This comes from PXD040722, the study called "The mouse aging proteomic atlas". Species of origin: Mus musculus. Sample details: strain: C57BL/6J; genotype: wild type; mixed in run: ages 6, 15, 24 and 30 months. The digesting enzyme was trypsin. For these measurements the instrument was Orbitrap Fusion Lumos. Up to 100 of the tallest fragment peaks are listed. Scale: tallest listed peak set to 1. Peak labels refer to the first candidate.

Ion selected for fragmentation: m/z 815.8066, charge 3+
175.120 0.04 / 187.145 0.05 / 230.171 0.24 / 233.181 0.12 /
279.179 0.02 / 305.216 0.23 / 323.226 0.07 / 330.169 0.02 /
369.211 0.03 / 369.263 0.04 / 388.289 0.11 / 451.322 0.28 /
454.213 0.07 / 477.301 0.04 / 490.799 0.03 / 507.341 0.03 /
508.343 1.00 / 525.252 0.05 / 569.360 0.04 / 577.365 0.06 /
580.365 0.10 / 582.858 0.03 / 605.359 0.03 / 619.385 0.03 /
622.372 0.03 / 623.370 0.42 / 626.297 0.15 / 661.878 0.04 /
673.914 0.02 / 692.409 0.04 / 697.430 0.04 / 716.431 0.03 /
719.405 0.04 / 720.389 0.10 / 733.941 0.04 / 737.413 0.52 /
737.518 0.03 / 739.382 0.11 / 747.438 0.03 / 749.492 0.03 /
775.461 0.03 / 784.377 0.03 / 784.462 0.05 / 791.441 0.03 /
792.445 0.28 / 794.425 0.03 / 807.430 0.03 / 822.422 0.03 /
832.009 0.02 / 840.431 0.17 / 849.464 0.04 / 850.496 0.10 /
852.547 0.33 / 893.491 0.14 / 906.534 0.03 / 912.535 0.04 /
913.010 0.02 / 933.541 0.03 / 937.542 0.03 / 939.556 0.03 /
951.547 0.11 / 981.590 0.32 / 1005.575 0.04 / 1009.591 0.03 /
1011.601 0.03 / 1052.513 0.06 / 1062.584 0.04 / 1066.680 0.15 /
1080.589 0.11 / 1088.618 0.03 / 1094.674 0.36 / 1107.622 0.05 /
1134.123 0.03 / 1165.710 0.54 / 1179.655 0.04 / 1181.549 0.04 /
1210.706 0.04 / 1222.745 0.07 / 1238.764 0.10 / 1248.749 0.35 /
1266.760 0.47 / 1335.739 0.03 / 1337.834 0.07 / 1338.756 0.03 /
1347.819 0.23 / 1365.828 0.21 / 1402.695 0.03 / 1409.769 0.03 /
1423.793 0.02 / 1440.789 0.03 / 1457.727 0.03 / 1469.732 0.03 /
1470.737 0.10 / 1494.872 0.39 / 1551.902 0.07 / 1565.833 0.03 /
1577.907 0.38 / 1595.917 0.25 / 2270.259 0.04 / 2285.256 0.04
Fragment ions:
305.22: tag ion
330.17: int(TVE)
369.26: b1^2+
451.32: y1
508.34: y2
605.36: y3-NH3
719.41: y4-NH3
737.52: b1
852.55: b2
933.54: y6-NH3
981.59: b3
1062.58: y7-NH3
1066.68: a4
1094.67: b4
1165.71: b5
1238.76: a6
1248.75: b6-H2O
1266.76: b6
1337.83: a7
1347.82: b7-H2O
1365.83: b7
1494.87: b8
1577.91: b9-H2O
1595.92: b9
Peptide: (tmtpro)-K(tmtpro)DEIATVETINNGK(tmtpro) via the M+1 peak
Certainty: 90%
Mods: a TMTpro tag on the N-terminus, a TMTpro tag on K1 and a TMTpro tag on K14
Cleavages seen: 11 of 13